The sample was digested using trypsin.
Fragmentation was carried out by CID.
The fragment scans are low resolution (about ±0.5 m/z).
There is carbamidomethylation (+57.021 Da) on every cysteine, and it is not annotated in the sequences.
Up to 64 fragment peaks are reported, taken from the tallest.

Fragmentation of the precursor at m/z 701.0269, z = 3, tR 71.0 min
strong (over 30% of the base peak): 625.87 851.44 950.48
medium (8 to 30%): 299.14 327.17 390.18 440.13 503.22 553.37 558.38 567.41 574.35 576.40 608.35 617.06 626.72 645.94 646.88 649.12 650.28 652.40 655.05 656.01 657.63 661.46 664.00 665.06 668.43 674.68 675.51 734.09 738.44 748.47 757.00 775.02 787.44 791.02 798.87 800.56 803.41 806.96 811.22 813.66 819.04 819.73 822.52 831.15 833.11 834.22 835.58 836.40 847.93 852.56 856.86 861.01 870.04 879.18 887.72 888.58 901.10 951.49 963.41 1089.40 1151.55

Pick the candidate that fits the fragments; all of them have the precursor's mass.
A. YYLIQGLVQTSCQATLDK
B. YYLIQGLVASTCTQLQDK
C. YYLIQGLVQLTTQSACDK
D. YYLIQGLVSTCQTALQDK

The answer is YYLIQGLVSTCQTALQDK, option D.

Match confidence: 99%
Interpreted peaks: a2 (299.14), b2 (327.17), y3 (390.18), b3 (440.13), y4 (503.22), b4 (553.37), y5 (574.35), y10++ (576.40), y11++ (625.87), b6 (738.44), y14++ (775.02), b14-H2O++ (791.02), y7 (803.41), b7 (851.44), b7 iso1 (852.56), b8 (950.48), b8 iso1 (951.49), y8 (963.41), y10 (1151.55)